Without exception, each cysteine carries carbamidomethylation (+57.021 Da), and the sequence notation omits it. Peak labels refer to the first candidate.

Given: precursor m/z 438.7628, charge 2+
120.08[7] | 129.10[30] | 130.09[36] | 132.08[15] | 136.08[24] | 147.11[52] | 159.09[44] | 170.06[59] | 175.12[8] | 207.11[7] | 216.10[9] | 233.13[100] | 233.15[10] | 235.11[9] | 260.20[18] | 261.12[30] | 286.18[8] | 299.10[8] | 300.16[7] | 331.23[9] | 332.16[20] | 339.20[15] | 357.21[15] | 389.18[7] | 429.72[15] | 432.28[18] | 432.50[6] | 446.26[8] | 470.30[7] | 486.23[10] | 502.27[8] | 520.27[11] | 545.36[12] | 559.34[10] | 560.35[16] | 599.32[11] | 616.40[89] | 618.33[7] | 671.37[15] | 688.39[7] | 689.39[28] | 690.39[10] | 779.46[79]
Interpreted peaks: 147.11: y1, 260.20: y2, 331.23: y3, 432.28: y4, 545.36: y5, 616.40: y6, 779.46: y7, 261.12: b2, 332.16: b3, 129.10: y1-H2O, 130.09: y1-NH3, 599.32: b6-H2O, 233.13: a2, 235.11: int(YA), 286.18: int(ALT), 357.21: int(ALTA), 136.08: imm(Y)
Likeliest peptide: PYALTAIK
Certainty: firm
PTMs: none
Intensity explained: 61%
From protein: Small ribosomal subunit protein uS13 (rps-18, O18240)
Taxon: Caenorhabditis elegans

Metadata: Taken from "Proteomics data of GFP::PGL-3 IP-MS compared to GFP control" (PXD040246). Origin (species): Caenorhabditis elegans. The sample: material: embryos; treatment: heat stress (26 °C); extract: GFP-Trap immunoprecipitation. The protein sample was treated with trypsin for digestion. Instrument: Orbitrap Exploris 480 (fragmentation by HCD).